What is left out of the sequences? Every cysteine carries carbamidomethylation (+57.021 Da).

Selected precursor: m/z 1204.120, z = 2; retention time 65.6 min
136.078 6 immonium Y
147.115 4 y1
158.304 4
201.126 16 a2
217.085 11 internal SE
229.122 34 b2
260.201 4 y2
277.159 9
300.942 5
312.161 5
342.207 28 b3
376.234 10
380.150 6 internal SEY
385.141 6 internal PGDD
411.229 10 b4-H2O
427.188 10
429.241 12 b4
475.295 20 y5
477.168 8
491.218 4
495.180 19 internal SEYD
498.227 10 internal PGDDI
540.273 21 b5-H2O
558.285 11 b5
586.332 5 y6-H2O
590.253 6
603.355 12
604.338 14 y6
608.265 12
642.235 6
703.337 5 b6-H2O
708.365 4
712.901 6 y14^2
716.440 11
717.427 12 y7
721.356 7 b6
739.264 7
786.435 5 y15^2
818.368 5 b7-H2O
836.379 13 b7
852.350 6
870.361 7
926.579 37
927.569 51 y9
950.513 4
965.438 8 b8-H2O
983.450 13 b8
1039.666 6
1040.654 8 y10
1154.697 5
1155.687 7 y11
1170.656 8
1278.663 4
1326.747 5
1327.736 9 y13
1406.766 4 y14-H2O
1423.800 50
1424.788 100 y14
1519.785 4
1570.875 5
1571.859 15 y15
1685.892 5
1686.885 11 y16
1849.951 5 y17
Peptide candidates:
1. DLLSEYDFPGDDIPIIQ(+0.98)GSALK - 0.95
Mods: deamidation on Q17 | Formula: C109H167N23O38 | Share of listed intensity explained: 67% | Backbone bonds with an ion: 16 of 21 | From protein: Elongation factor Tu (tuf, A0A1D2KGU1) | Measured neutral mass: 2406.225 Da | Stretches of unproven order: D1-L2, G10-D11, P14-I15, G18-A20

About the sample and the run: The sample: material: bacterial cells; medium: meat simulation medium; time: exponential growth phase. The peptides result from digestion with trypsin. Measured on Q Exactive HF-X (HCD).